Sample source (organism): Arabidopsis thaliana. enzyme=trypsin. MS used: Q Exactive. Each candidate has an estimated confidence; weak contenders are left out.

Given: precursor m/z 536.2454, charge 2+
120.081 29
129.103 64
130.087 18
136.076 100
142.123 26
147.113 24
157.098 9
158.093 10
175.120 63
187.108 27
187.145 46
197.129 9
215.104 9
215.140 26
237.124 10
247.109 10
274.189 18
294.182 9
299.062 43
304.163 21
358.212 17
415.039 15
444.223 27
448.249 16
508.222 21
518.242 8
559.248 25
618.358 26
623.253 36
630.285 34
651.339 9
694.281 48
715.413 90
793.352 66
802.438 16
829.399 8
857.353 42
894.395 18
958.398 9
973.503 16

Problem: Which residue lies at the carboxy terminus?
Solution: That is arginine (R).

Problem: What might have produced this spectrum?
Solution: LTYADAM(ox)DR (confidence 0.99)

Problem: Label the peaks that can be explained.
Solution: Y immonium = 136.076, y7-CH4SO = 793.352, y1 = 175.120, y6 = 694.281, a2 = 187.145, y7 = 857.353, y5 = 623.253, y6-CH4SO = 630.285, y4-CH4SO = 444.223, b2 = 215.140, y5-CH4SO = 559.248, y4 = 508.222, y8-CH4SO = 894.395, y1-NH3 = 158.093, b2-H2O = 197.129, y8 = 958.398

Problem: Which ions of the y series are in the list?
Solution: y1, y4, y5, y6, y7 and y8.

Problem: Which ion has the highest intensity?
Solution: At m/z 136.076: Y immonium, corresponding to the immonium ion of tyrosine.

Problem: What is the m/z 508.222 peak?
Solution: Ion: y4. m/z: 508.222. Corresponds to the last 4 residues (AMDR), charge 1+.

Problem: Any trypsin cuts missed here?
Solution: No, none.